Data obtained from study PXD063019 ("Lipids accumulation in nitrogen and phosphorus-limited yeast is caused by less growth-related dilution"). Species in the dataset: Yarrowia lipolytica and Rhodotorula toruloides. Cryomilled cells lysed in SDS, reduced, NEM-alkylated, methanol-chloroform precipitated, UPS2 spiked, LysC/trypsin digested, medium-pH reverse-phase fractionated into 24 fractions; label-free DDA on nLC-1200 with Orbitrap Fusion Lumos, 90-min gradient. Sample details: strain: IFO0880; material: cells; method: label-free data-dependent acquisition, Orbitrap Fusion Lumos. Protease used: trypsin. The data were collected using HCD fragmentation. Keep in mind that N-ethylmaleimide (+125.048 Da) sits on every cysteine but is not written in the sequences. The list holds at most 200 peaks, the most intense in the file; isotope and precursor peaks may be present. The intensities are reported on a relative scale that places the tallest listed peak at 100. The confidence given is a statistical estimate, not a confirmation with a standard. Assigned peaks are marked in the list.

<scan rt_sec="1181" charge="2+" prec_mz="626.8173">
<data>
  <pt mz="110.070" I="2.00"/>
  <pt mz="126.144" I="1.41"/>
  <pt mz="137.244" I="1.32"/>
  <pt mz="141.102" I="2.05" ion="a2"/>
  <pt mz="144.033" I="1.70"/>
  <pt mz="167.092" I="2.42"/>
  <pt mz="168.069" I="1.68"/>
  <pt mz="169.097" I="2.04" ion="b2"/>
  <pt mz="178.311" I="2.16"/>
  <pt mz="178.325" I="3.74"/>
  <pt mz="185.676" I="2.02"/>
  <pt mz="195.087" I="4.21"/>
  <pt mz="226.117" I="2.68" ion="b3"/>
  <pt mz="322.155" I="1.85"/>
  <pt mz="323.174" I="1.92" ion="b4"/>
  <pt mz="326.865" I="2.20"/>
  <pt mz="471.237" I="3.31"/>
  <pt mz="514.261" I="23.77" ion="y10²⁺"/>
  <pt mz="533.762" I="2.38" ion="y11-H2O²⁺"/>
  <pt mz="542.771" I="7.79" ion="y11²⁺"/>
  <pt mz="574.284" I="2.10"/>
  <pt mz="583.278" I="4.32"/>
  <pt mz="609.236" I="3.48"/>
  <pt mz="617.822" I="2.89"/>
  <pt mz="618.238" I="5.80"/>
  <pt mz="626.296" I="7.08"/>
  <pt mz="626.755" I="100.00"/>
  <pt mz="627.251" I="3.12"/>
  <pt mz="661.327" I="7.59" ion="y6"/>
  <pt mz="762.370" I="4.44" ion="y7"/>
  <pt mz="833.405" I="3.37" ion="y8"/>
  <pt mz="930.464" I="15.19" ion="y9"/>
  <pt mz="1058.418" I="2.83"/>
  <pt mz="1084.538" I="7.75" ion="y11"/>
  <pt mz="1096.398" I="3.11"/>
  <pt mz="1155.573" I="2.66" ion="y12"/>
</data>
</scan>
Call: PAGPPATPTNSSR 99%
Mods: none
Formula: C52H85N17O19
Calculated mass: 1251.6208 Da
Cleavages seen: 7 of 12
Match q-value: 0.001
Organism: Rhodotorula toruloides
Measured neutral mass: 1251.620 Da
Order taken from the database: P8-R13